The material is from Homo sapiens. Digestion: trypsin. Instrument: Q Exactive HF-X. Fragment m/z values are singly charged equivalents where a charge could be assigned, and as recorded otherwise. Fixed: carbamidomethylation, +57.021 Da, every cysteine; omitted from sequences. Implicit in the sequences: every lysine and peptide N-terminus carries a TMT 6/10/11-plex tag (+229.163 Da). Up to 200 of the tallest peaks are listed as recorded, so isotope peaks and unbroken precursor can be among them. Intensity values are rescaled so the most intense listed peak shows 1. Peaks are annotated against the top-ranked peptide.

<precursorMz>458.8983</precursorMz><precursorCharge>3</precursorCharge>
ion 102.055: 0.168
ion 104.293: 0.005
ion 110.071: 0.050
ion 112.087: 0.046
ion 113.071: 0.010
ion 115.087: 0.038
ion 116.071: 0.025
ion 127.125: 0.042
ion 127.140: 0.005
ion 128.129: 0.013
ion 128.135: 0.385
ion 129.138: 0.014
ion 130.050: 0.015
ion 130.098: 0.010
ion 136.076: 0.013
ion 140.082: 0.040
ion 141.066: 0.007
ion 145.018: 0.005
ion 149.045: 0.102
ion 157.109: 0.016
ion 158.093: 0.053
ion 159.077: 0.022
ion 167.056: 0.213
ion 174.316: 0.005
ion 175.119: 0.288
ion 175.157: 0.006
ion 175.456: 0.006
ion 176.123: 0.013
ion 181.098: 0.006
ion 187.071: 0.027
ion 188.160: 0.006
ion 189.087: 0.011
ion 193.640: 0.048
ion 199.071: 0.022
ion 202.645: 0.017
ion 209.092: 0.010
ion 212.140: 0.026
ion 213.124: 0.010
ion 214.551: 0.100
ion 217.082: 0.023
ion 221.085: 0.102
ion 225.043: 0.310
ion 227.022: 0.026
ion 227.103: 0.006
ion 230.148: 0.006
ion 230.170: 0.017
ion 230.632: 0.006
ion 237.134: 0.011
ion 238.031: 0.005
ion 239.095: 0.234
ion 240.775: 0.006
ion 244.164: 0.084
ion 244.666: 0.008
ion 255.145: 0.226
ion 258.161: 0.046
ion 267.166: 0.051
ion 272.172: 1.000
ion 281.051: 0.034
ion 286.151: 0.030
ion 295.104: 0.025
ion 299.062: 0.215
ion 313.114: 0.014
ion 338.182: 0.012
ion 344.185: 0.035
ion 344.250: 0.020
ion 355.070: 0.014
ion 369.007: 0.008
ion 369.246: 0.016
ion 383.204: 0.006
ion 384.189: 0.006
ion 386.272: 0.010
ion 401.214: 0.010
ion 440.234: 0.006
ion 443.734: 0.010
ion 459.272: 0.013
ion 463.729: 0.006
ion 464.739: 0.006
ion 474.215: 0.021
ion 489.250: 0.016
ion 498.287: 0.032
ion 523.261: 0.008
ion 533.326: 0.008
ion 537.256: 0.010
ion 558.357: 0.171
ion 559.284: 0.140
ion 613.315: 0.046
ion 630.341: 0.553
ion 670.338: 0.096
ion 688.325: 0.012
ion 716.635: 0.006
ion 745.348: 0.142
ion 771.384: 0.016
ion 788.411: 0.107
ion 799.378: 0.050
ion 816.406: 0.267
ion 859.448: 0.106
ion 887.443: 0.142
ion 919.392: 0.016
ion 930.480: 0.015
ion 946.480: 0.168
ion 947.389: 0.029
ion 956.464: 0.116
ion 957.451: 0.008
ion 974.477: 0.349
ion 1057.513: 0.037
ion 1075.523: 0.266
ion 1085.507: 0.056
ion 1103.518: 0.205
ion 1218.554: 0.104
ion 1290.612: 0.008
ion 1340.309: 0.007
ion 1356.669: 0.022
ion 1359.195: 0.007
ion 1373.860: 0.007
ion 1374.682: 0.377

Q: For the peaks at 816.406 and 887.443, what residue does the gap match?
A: The interval measures 71.037 and matches alanine (A), residue mass 71.037.

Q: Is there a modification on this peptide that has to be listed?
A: No modification to report.

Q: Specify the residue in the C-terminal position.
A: It is arginine (R).

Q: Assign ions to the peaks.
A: y1+ +R at 175.119, y2+ +P at 272.172, y3+ +E at 401.214, y5+ +AS at 559.284, y6+ +E at 688.325, y7+ +G at 745.348, b1+ +R at 386.272, b1++ at 193.640, b2++ +E at 258.161, b3+ +D at 630.341, b4++ +G at 344.185, b5+ +E at 816.406, b6+ +A at 887.443, b7+ +S at 974.477, b8+ +E at 1103.518, y1-H2O+ at 157.109, y1-NH3+ at 158.093, y2-NH3+ at 255.145, y3-H2O+ at 383.204, y3-NH3+ at 384.189, b2-NH3+ at 498.287, b3-NH3+ at 613.315, b4-NH3+ at 670.338, b5-NH3+ at 799.378, b7-H2O+ at 956.464, b7-NH3+ at 957.451, b8-H2O+ at 1085.507, a5+ at 788.411, a6+ at 859.448, a7+ at 946.480, a8+ at 1075.523, precursor+ at 1374.682, internal AS-H2O at 141.066, internal AS at 159.077, internal GE at 187.071, internal SE-CO at 189.087, internal SE-H2O at 199.071, internal EP-H2O at 209.092, internal SE at 217.082, internal EP at 227.103, imm E at 102.055, imm R-NH3 at 112.087, whole tag at 230.170, reporter ion at 127.125, reporter ion at 128.129, reporter ion at 128.135, reporter ion at 129.138, y1+ isotope at 176.123

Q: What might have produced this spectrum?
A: REDGEASEPR
Estimated confidence: 99%

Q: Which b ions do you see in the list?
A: b1, b2, b3, b4, b5, b6, b7 and b8.

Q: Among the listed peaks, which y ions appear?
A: y1, y2, y3, y5, y6 and y7.

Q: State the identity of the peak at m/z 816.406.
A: At m/z 816.406 the ion is b5+, which denotes the first 5 residues (REDGE), charge 1+.